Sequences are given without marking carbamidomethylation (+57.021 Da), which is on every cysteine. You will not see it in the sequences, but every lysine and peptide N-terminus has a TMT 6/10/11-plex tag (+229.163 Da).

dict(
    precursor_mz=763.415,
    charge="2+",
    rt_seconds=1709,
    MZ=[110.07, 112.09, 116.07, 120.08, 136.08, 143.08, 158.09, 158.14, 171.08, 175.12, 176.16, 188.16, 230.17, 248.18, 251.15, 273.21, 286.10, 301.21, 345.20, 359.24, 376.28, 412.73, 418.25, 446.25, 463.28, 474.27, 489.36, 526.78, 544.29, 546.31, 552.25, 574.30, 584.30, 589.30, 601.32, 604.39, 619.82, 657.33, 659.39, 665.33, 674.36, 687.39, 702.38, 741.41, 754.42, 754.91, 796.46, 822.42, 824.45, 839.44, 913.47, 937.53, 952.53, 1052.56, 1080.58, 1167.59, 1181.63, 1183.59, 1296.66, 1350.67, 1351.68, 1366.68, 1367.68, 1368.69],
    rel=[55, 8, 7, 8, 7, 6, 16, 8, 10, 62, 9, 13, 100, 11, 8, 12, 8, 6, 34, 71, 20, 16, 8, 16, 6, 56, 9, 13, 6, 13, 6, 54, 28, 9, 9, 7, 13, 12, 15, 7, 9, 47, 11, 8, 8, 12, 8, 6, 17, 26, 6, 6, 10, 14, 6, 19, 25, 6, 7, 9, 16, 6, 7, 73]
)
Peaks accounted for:
y1: 175.12
y3: 359.24
y4: 474.27
y5: 589.30
y6: 702.38
y7: 839.44
y8: 952.53
y9: 1080.58
y10: 1181.63
b1: 345.20
b2: 446.25
b3: 574.30
b4: 687.39
b5: 824.45
b5^2: 412.73
b6: 937.53
b7: 1052.56
b7^2: 526.78
b8: 1167.59
b8^2: 584.30
b9^2: 619.82
y1-17: 158.09
y7-17: 822.42
a2: 418.25
a3: 546.31
a4: 659.39
a5: 796.46
int(IH): 251.15
immonium H: 110.07
immonium R-17: 112.09
tag ion: 230.17
What it could be:
1. DTQIHLDDALR (speculative, 35%)
2. DTQLHLDDALR (speculative, 30%)
3. DTQLHLDDAIR (speculative, 30%)
I/L variants: identical fragment masses.
Precursor neutral mass: 1524.815 Da

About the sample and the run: organism=Homo sapiens. The sample: run type: fraction series; material: synovial tissue; mixed groups: rheumatoid arthritis pools and osteoarthritis pools; extract: high pH reversed-phase peptide fraction. Peptides were produced with trypsin as the protease. Fragmentation was carried out by HCD, with Q Exactive as the instrument.